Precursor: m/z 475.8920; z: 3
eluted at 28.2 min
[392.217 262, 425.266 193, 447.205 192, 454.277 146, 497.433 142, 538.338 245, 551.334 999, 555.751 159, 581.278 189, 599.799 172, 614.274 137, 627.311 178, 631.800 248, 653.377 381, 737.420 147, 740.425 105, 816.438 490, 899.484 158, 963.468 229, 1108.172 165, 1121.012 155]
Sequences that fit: {"VTDM[+15.9949]M[+15.9949]YDLIHR": "99%"}
PTMs: oxidation on M4 and oxidation on M5
Calculated monoisotopic mass: 1424.6428 Da
Precursor error: +7.9 ppm
Intensity explained: 33%
Backbone bonds with an ion: 6 of 10
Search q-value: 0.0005
Observed mass: 1424.654 Da
Fragment ions: y6+ at 816.438 | y5+ at 653.377 | y4+ at 538.338 | y7+ at 963.468 | y3+ at 425.266 | y8++ at 555.751

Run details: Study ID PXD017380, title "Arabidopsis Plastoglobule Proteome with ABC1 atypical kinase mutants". Sample organism: Arabidopsis thaliana. Sample details: strain: Col-0; time: 2.5 weeks growth; medium: soil, 16 hour photoperiod. Protease for the digest: trypsin. Run on Q Exactive.